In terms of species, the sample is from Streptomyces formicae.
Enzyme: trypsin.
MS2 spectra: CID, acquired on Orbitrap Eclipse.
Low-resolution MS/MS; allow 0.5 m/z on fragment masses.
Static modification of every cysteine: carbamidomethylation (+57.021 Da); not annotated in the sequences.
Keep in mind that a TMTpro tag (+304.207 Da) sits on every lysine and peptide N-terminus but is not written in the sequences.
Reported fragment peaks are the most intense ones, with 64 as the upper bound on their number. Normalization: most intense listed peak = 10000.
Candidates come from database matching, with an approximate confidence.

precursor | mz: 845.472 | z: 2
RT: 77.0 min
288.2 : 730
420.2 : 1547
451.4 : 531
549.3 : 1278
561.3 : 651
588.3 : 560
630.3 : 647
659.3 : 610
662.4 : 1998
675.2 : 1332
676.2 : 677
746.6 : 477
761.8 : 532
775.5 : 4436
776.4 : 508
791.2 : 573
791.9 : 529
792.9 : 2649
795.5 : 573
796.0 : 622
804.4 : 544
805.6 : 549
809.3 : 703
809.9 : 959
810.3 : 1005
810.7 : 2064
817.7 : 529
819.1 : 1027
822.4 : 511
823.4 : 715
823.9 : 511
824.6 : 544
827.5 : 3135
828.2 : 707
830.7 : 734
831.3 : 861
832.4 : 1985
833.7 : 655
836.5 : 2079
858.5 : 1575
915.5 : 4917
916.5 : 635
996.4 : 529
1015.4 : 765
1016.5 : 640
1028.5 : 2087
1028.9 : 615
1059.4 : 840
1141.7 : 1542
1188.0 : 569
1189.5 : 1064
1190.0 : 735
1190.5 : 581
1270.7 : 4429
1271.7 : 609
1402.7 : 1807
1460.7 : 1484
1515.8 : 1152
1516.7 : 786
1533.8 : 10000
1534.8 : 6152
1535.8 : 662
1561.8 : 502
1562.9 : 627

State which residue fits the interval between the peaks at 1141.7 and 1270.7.
The spacing of 129.0 matches glutamate (E), whose residue mass is 129.0.

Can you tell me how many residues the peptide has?
13 residues.

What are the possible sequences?
DELIGPSLGSELR (prob. 0.99)

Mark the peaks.
288.2 → y2
420.2 → b1
549.3 → b2
561.3 → y5
662.4 → b3
775.5 → b4
776.4 → b4 13C
832.4 → b5
836.5 → precursor-H2O^2
858.5 → y8
915.5 → y9
916.5 → y9 13C
1028.5 → y10
1141.7 → y11
1270.7 → y12
1271.7 → y12 13C
1402.7 → b11
1515.8 → b12
1516.7 → b12 13C

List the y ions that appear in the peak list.
y2, y5, y8, y9, y10, y11 and y12.

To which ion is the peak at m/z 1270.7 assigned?
The peak at m/z 1270.7 belongs to y12, i.e. the last 12 residues (ELIGPSLGSELR), charge 1+.

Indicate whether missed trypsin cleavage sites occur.
There are none.

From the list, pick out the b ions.
b1, b2, b3, b4, b5, b11 and b12.